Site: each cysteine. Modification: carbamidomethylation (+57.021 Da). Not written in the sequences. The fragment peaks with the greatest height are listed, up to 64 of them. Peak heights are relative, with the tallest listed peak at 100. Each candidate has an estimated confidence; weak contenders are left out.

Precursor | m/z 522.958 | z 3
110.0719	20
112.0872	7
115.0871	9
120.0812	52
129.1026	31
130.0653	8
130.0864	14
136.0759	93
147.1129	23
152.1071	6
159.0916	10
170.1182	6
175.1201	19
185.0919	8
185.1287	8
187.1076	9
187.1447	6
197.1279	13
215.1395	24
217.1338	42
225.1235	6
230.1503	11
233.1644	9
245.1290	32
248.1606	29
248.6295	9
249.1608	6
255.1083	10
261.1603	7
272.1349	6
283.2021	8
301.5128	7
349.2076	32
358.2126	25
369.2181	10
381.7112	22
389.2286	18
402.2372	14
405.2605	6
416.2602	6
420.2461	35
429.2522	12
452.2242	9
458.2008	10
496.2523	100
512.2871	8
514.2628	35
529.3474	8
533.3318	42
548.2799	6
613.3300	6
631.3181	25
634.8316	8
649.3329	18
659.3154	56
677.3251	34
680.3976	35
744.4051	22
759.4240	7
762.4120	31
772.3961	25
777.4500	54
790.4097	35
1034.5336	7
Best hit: ELDRYLPFLATTK (high, 99%)
Modifications: none | Formula: C73H115N17O21 | Calculated mass: 1565.8453 Da | Share of listed intensity explained: 78% | Precursor neutral mass: 1565.852 Da | Order taken from the database: E1-R4
Fragment annotation: 496.2523: b4-H2O+, 136.0759: Y immonium, 659.3154: b5-H2O+, 777.4500: y7+, 120.0812: F immonium, 217.1338: internal PF-CO, 533.3318: y5+, 680.3976: y6+, 514.2628: b4+, 420.2461: y4+, 790.4097: b6+, 677.3251: b5+, 349.2076: y3+, 245.1290: internal PF, 762.4120: a6+, 129.1026: y1-H2O+, 248.1606: y2+, 772.3961: b6-H2O+, 358.2126: internal LPF, 215.1395: a2+, 147.1129: y1+, 389.2286: y7++, 649.3329: a5+, 402.2372: y4-H2O+, 130.0864: y1-NH3+, 429.2522: internal PFLA, 230.1503: y2-H2O+, 233.1644: internal FL-CO, 248.6295: b4-H2O++, 185.1287: internal LA, 1034.5336: b8+, 261.1603: internal FL, 112.0872: R-NH3 immonium, 548.2799: internal LDRY, 225.1235: b2-H2O+, 272.1349: internal DR

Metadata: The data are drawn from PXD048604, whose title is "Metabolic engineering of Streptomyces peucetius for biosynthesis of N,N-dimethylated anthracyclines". Organism: Streptomyces peucetius subsp. caesius. The digesting enzyme was trypsin. Spectra from Q Exactive HF, fragmentation method HCD.